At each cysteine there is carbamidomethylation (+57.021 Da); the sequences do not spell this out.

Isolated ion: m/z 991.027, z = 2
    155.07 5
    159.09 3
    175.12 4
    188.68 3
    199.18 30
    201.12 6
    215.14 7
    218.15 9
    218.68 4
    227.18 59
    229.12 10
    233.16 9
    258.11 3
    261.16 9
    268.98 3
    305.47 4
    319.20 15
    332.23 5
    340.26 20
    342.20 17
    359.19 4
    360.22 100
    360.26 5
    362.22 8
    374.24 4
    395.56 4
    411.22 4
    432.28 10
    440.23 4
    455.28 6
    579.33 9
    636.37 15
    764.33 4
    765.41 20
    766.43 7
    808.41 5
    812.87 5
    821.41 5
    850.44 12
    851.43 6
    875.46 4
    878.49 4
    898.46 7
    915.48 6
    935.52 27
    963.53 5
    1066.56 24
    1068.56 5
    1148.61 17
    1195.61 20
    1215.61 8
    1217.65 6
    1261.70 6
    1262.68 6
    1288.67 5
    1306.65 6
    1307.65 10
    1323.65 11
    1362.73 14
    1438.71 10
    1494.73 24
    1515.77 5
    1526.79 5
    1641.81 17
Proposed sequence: LILFGNQEMGIEGFLTAK (confidence 0.99)
Mods: none
Formula: C91H145N21O26S
Theoretical neutral mass: 1980.0390 Da
Cleavages seen: 13 of 17
Protein: Bacteriocin (aq_1760, O67639)
Position in protein: 130-147
Protein's organism: Aquifex aeolicus
Measured neutral mass: 1980.039 Da
Peak annotations:
m/z 199.18: a(2)
m/z 201.12: y(2)-NH3
m/z 215.14: int LT
m/z 218.15: y(2)
m/z 227.18: b(2)
m/z 233.16: int LF-CO
m/z 258.11: int QE
m/z 261.16: int LF
m/z 319.20: y(3)
m/z 340.26: b(3)
m/z 374.24: int ILF
m/z 432.28: y(4)
m/z 636.37: y(6)
m/z 765.41: y(7)
m/z 812.87: y(15)-NH3 2+
m/z 821.41: y(15) 2+
m/z 878.49: y(8)
m/z 898.46: b(8)-NH3
m/z 915.48: b(8)
m/z 935.52: y(9)
m/z 1066.56: y(10)
m/z 1195.61: y(11)
m/z 1306.65: y(12)-NH3
m/z 1323.65: y(12)
m/z 1494.73: y(14)
m/z 1641.81: y(15)

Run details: Organism: Aquifex aeolicus. Sample conditions: strain: VF5; material: cells; medium: SME mineral medium with thiosulfate under H2/CO2; time: late exponential phase; extract: total protein extract (5% SDS), S-Trap digestion. Digested with trypsin. The instrument in this experiment was Q Exactive; ions were fragmented by HCD.